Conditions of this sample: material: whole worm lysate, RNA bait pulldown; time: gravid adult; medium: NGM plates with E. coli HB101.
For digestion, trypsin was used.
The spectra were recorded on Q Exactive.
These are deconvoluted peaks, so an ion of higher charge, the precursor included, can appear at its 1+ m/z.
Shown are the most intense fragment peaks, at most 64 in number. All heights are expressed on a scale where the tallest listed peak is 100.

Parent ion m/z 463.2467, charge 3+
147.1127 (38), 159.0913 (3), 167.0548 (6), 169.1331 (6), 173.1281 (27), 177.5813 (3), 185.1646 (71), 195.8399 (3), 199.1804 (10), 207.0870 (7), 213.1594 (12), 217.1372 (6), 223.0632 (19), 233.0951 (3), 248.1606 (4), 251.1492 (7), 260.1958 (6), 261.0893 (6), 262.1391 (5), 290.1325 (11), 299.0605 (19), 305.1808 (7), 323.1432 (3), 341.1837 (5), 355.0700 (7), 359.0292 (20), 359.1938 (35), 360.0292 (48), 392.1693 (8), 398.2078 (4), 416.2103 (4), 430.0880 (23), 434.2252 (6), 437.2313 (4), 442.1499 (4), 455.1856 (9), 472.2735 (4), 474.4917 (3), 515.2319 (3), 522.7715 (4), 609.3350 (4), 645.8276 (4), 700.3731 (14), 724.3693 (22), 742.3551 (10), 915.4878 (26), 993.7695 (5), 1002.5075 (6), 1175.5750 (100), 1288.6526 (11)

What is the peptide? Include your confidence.
VIMEIRPDEGTK 99%

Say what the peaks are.
y1+ (147.1127) | a2+ (185.1646) | b2+ (213.1594) | internal ME-CO (233.0951) | y2+ (248.1606) | internal ME (261.0893) | y3+ (305.1808) | y4-H2O+ (416.2103) | y4+ (434.2252) | y9++ (522.7715) | y8+ (915.4878) | y10+ (1175.5750) | y11+ (1288.6526)

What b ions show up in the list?
b2.

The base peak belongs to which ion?
The peak at m/z 1175.5750 belongs to y10+, i.e. the last 10 residues (MEIRPDEGTK), charge 1+.